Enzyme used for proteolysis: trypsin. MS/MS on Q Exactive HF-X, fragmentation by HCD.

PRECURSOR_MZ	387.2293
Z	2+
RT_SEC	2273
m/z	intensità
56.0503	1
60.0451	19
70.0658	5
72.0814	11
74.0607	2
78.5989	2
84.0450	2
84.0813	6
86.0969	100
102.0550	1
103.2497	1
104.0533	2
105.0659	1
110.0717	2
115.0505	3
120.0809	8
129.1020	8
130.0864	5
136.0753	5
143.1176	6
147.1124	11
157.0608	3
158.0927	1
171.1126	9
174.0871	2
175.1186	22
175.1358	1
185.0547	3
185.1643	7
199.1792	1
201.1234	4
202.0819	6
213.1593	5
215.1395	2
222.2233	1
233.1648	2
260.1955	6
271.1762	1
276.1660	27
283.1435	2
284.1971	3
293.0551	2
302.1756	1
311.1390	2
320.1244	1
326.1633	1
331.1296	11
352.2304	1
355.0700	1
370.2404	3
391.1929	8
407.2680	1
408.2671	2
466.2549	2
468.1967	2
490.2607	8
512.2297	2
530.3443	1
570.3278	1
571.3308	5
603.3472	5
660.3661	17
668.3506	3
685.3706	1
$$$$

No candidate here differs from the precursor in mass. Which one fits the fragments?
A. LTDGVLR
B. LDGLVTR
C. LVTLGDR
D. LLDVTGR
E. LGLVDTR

Selected: E, LGLVDTR. Matches (b and y ions) = 3 for A, 3 for B, 3 for C, 2 for D and 9 for E.

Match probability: 0.99
Annotation:
m/z 175.1186: y1+
m/z 276.1660: y2+
m/z 391.1929: y3+
m/z 490.2607: y4+
m/z 603.3472: y5+
m/z 302.1756: y5++
m/z 660.3661: y6+
m/z 171.1126: b2+
m/z 284.1971: b3+
m/z 158.0927: y1-NH3+
m/z 143.1176: a2+
m/z 185.1643: internal-LV-CO
m/z 213.1593: internal-LV
m/z 72.0814: immonium V
m/z 74.0607: immonium T
m/z 86.0969: immonium L/I